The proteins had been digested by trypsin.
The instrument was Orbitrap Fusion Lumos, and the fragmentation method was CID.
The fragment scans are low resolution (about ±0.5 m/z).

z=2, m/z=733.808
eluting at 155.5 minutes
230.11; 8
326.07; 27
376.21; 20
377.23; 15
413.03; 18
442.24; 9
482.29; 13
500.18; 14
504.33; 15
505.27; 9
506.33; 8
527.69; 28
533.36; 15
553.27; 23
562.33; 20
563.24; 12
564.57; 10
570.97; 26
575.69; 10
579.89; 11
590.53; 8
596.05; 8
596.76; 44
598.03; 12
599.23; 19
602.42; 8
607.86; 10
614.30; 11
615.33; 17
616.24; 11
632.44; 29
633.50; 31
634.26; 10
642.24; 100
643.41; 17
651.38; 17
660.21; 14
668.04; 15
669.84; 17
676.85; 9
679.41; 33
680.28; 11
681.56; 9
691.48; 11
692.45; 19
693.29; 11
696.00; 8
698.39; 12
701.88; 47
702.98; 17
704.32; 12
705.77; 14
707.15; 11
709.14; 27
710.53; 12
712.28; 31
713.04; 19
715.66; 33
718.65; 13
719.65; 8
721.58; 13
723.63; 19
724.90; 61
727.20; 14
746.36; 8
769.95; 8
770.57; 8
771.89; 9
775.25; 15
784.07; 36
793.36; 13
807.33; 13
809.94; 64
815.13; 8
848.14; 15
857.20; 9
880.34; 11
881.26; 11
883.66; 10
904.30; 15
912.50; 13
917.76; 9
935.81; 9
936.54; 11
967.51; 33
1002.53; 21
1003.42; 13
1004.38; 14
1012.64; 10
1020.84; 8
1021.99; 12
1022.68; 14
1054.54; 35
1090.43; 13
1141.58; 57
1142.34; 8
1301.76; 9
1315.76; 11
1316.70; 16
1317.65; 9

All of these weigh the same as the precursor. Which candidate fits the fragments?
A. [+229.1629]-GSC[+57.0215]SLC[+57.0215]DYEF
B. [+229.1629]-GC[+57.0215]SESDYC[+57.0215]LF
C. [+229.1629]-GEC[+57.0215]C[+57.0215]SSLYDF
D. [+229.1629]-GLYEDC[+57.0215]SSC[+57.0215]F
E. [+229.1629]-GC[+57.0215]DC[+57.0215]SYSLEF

Candidate D.

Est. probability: 99%
Fragment ions: y2 at 326.07, y4 at 500.18, y5 at 660.21, b4 at 692.45, b4 13C at 693.29, prec-H2O^2+ at 724.90, y6 at 775.25, y7 at 904.30, b6 at 967.51, b7 at 1054.54, b8 at 1141.58